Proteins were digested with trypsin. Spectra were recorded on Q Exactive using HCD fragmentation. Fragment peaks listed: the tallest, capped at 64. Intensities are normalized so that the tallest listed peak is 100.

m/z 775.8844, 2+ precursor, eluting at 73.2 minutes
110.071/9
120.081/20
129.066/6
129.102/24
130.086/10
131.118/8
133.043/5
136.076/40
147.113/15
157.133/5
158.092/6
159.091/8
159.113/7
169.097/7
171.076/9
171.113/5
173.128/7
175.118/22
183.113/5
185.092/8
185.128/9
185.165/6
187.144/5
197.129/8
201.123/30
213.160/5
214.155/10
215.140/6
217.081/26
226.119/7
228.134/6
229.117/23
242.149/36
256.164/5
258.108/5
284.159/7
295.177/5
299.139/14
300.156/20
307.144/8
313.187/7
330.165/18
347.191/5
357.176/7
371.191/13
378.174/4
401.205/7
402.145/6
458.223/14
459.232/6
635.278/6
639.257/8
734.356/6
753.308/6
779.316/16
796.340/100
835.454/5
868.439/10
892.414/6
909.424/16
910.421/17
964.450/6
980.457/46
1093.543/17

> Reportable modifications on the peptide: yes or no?
Yes, it carries carbamidomethylation on C11.

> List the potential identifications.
{"TDIQIALPSGC[+57.0215]YGR": "almost certain"}

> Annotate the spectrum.
796.340 → y7
980.457 → y9
136.076 → imm Y
242.149 → internal-IQ
201.123 → internal-DI-CO
217.081 → b2
229.117 → internal-DI
175.118 → y1
330.165 → b3
1093.543 → y10
910.421 → y8+i
779.316 → y7-NH3
909.424 → y8
458.223 → b4
214.155 → internal-IQ-CO
185.128 → internal-IA
185.092 → internal-PS
357.176 → internal-DIQ
313.187 → internal-QIA
402.145 → internal-PSGC[+57.0215]
158.092 → y1-NH3
835.454 → b8-NH3
133.043 → imm C(cam)
157.133 → internal-IA-CO
378.174 → y3-NH3

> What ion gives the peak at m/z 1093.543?
Identity of m/z 1093.543: y10 - the last 10 residues (IALPSGCYGR), charge 1+.

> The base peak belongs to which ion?
m/z 796.340 = y7; the last 7 residues (PSGCYGR), charge 1+.

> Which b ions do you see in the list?
b2, b3 and b4.